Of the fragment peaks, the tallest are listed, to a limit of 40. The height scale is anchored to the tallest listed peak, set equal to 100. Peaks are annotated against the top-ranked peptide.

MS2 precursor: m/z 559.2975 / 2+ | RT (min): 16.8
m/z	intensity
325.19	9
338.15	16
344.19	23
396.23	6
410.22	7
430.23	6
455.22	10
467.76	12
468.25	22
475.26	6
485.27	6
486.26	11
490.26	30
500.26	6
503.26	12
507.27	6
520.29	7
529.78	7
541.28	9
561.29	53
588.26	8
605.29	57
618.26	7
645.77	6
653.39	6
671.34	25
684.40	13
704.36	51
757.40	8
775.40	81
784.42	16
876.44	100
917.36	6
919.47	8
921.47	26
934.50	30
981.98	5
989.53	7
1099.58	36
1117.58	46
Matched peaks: y4 (490.26) | y5 (605.29) | y6 (704.36) | y7 (775.40) | y8 (876.44) | y9 (989.53) | y5-NH3 (588.26) | y9-H2O++ (486.26) | b4-H2O (325.19) | b5-H2O (396.23)
Best match: GALTAVDQQSK - 99%
PTMs: none; Monoisotopic mass: 1116.5775 Da; Cleavages seen: 6 of 10; Protein match: Lipoprotein (Fjoh_4478, A5FBE8); Precursor neutral mass: 1116.580 Da; Order not shown by the fragments: G1-A2, Q8-K11

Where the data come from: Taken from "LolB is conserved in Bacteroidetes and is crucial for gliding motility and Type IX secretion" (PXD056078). The origin of the sample is Flavobacterium johnsoniae. Proteins were digested with trypsin. Instrument = timsTOF Pro.